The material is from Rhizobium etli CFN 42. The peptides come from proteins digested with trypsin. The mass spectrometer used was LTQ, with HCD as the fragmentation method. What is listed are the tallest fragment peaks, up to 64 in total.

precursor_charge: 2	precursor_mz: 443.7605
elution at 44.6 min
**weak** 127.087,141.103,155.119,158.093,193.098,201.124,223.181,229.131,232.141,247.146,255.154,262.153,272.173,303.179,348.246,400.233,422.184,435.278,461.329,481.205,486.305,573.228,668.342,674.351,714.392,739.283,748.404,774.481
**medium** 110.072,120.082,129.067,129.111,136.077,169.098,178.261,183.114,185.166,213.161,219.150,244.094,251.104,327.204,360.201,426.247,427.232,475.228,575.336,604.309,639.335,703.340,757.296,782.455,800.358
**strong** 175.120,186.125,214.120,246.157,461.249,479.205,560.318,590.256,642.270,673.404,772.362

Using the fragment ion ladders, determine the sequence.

The precursor ion (m/z 443.7605, charge 2+) has a neutral mass of 885.506 Da.

y series (read from the C-terminus; start 19.018, water plus a proton):
y1 175.120: +156.102 = R
y2 232.141: +57.021 = G
y3 303.179: +71.038 = A
y4 360.201: +57.022 = G
y5 461.249: +101.048 = T
y6 560.318: +99.069 = V
y7 673.404: +113.086 = L/I
Step from the last y ion to MH+: 213.11 = a gap that could be G + R, or N + V

The b-ion series, read from the N-terminus, with a start of 1.007 (one proton):
b2 214.120: +213.113 = a gap that could be G + R, or N + V
b3 327.204: +113.084 = L/I

The steps fix [213.113]LVTGAGR, where a mass stands for residues that they leave open. Each L may be isoleucine.

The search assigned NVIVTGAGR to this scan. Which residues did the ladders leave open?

NV accounts for the 213.113 gap (calc. 213.111).
Its calculated mass is 885.503 Da, and the precursor gives 885.506.

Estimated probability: 0.99
Matched peaks:
y1-NH3	158.093
y1	175.120
a2	186.125
b2	214.120
y2	232.141
y3	303.179
b3	327.204
y4	360.201
y5	461.249
y6	560.318
y7	673.404